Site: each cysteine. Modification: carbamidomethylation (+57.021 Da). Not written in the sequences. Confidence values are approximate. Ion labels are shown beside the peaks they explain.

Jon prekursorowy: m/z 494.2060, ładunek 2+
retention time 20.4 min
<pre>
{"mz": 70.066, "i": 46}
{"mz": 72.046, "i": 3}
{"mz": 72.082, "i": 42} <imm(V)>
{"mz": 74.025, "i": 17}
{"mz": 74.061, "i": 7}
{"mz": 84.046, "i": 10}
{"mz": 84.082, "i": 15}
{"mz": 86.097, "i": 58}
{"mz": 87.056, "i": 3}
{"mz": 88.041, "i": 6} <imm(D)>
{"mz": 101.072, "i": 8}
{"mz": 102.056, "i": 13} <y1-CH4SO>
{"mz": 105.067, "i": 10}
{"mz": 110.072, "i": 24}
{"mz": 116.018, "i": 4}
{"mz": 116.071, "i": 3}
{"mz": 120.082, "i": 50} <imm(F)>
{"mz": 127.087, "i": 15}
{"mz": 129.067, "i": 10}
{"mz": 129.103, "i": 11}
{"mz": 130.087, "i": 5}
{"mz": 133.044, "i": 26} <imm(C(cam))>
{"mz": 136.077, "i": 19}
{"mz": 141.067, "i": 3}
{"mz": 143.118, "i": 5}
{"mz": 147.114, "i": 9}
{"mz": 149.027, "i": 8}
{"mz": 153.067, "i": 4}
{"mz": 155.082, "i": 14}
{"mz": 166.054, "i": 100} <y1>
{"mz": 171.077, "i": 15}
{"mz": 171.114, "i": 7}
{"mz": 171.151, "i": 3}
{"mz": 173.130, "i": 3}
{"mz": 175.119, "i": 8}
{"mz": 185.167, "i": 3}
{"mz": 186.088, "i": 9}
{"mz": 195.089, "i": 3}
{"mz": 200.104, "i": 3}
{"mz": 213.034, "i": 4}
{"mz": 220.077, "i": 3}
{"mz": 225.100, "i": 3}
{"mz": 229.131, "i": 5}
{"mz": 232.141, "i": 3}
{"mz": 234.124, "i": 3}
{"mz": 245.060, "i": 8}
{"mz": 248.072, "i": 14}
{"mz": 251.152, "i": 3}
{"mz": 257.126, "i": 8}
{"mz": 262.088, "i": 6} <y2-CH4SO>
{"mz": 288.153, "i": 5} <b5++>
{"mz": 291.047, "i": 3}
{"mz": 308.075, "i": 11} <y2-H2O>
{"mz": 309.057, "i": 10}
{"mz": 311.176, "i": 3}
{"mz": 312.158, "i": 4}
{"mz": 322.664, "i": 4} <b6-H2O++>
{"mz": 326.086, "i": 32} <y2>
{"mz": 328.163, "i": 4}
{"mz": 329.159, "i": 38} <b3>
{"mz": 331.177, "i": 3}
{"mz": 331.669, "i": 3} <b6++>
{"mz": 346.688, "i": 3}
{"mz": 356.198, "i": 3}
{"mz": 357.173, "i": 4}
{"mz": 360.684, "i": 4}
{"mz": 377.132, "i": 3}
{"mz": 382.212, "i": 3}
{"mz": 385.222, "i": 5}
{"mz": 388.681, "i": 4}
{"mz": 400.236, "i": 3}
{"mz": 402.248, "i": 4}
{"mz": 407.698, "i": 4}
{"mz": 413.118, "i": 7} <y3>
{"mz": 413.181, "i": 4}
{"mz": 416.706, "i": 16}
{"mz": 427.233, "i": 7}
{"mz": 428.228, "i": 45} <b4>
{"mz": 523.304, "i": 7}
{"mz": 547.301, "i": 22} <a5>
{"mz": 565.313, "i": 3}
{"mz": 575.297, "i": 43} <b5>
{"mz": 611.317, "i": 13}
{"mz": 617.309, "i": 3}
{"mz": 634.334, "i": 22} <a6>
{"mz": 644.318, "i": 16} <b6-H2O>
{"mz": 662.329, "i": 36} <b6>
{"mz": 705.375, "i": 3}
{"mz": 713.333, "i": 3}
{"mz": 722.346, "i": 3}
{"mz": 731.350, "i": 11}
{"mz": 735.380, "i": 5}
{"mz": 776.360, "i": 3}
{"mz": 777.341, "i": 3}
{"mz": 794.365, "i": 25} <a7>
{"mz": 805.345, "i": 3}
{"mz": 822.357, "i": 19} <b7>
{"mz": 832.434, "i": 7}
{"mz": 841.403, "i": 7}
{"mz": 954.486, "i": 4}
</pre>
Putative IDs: {"RGDVFSCM(+15.99)": 0.98}
PTMs: oxidation on M8
Elemental formula: C39H62N12O14S2
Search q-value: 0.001
Order not fixed by the main ion series: R1-D3

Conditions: Sampled organism(s): Equus caballus. Sample conditions: material: airway mucus from bronchoalveolar lavage fluid; extract: Alcian Blue precipitated mucus pellet, FASP tryptic digest. The enzyme used for digestion was trypsin. Instrument and fragmentation method: Q Exactive HF, HCD.